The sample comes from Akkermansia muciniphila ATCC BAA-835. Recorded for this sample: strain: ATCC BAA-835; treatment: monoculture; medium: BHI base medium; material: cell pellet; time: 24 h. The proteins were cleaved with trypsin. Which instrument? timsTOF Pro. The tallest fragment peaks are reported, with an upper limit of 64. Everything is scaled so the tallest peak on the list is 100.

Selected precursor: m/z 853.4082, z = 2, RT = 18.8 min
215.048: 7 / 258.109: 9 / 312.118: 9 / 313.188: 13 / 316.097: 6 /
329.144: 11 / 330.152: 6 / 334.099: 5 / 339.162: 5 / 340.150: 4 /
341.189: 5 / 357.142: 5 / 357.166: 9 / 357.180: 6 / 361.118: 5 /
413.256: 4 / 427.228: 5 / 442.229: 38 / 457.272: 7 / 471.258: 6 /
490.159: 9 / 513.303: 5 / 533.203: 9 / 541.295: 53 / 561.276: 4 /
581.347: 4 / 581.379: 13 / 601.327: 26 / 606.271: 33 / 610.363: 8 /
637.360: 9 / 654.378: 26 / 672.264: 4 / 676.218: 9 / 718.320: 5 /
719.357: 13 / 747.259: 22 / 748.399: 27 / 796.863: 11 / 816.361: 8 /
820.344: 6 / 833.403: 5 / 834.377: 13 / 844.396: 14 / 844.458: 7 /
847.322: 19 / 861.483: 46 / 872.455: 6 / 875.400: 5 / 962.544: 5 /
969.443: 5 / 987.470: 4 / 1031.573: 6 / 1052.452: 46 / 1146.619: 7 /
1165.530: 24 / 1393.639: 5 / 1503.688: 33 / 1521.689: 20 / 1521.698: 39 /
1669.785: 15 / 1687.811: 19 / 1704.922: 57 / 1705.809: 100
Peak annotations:
606.271  y5
719.357  y6
834.377  y7
1052.452  y8
1165.530  y9
1393.639  y11
1521.698  y12
796.863  y13^2
313.188  b3
442.229  b4
541.295  b5
654.378  b6
872.455  b7
987.470  b8
816.361  y7-H2O
1503.688  y12-H2O
637.360  b6-NH3
513.303  a5
844.458  a7
844.396  precursor-H2O^2
1705.809  precursor
258.109  internal-QE
329.144  internal-AQE
334.099  internal-W[Dioxidation]D
Match: LAQEVLW[Dioxidation]DISNEEK
Confidence: 0.90
Not ruled out: none close
PTMs: dioxidation on W7; Chemical formula: C74H116N18O28; Precursor mass error: -11.0 ppm; Explained intensity: 54%; Cleavages seen: 9 of 13; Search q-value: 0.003; Taxon: Akkermansia muciniphila; Neutral mass: 1704.802 Da; Stretches of unproven order: S10-K14